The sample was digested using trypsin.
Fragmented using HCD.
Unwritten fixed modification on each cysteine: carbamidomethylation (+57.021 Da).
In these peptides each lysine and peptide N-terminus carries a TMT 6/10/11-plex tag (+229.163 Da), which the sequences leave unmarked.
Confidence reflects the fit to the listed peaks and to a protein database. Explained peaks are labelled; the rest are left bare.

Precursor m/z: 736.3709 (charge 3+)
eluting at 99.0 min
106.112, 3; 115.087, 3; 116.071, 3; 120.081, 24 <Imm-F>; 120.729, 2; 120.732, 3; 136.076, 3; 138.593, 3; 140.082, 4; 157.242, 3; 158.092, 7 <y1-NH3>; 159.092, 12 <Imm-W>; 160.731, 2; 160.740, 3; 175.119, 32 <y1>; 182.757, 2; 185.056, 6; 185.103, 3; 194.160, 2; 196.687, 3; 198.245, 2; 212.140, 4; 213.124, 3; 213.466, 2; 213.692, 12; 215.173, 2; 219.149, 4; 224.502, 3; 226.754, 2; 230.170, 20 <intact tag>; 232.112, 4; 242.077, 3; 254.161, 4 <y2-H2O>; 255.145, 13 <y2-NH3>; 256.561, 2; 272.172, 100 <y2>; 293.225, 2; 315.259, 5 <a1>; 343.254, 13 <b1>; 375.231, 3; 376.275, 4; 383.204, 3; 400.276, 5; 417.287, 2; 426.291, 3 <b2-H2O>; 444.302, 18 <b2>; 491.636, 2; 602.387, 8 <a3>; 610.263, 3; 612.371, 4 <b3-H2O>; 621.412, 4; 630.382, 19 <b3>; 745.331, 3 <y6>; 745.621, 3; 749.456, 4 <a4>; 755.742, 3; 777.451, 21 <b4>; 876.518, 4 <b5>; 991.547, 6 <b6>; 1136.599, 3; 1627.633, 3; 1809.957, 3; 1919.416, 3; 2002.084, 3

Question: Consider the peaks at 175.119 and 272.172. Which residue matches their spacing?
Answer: Subtraction gives 97.053, which matches the residue mass of proline (P) (97.053).

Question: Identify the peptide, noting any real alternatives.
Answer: LTWFVDSGLVDGWDDPR
Match probability: 99%